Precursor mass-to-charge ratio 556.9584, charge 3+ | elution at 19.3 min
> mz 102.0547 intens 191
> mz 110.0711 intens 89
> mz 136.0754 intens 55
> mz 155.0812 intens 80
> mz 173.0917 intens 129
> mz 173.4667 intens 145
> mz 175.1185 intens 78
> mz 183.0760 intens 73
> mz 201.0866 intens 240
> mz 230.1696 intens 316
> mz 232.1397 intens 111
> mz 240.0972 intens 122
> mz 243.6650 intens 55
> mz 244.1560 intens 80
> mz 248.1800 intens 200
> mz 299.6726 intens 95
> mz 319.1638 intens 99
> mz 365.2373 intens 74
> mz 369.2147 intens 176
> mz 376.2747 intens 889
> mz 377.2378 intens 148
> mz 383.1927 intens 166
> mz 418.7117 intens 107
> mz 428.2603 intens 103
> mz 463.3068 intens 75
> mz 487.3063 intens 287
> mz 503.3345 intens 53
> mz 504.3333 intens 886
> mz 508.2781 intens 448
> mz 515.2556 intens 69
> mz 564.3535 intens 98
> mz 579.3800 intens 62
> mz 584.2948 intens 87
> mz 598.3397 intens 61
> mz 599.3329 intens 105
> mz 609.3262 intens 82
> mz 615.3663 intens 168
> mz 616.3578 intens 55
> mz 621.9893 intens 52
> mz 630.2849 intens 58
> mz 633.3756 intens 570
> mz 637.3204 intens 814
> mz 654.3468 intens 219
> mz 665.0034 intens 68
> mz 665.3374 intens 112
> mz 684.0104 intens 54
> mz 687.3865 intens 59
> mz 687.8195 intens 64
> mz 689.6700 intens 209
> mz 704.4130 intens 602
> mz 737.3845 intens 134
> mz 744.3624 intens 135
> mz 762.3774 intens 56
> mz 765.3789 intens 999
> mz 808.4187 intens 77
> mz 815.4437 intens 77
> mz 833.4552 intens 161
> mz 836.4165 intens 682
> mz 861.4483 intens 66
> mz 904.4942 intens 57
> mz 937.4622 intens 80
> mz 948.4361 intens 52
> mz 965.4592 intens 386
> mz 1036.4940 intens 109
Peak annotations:
376.27,y1 +K[+229.1629]
504.33,y2 +Q
633.38,y3 +E
704.41,y4 +A
833.46,y5 +E
904.49,y6 +A
377.24,b1 +[+229.1629]-F
508.28,b2 +M
637.32,b3 +E
765.38,b4 +Q
836.42,b5 +A
965.46,b6 +E
1036.49,b7 +A
487.31,y2-NH3
244.16,y2-NH3^2
615.37,y3-H2O
687.39,y4-NH3
815.44,y5-H2O
948.44,b6-NH3
609.33,a3
737.38,a4
808.42,a5
937.46,a6
173.09,internal AE-CO
183.08,internal AE-H2O
201.09,internal AE
102.05,imm E
230.17,whole tag
Possible sequences:
  [+229.1629]-FMEQAEAEQK[+229.1629] (very high, 99%)
Chemical formula: C67[13C]8H119N15[15N]2O23S; Precursor mass error: -3.6 ppm; Intensity explained: 71%; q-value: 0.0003; Source protein: ATP synthase subunit K, mitochondrial (CTHT_0036790, G0S7L8); Residues: 59-68; Taxon: Chaetomium thermophilum

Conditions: The origin of the sample is Thermochaetoides thermophila. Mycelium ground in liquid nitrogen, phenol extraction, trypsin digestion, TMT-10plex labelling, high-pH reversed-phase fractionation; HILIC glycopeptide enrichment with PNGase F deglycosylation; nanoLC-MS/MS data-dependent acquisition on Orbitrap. Peptides were generated by digestion with trypsin. Spectra were recorded on Q Exactive Plus using HCD fragmentation.